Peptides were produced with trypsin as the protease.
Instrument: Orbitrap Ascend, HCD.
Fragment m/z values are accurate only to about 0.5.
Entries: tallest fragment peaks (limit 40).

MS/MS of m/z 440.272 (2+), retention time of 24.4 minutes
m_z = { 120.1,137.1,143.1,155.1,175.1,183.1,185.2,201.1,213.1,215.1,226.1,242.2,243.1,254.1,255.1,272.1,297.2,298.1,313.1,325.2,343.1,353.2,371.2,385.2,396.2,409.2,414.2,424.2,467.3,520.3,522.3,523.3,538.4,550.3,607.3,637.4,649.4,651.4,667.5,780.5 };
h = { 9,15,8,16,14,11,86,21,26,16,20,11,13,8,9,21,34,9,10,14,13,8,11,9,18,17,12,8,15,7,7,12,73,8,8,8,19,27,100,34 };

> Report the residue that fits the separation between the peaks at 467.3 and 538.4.
They sit 71.1 apart, and that matches alanine (A) (residue mass 71.0).

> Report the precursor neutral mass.
The expression (m/z − 1.00728) × 2 evaluates to 878.529 Da.

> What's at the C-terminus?
K, that is, lysine.

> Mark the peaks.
[(137.1, "y1-18"), (155.1, "y1"), (185.2, "a2"), (213.1, "b2"), (226.1, "y2"), (297.2, "y3"), (325.2, "b3-17 or y7-18(2+)"), (396.2, "y4"), (467.3, "y5"), (520.3, "y6-18"), (538.4, "y6"), (649.4, "y7-18"), (667.5, "y7"), (780.5, "y8")]

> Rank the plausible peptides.
VLEAAVAAK(+8), probability 0.99

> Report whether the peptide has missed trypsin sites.
No missed cleavages.

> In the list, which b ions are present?
b2.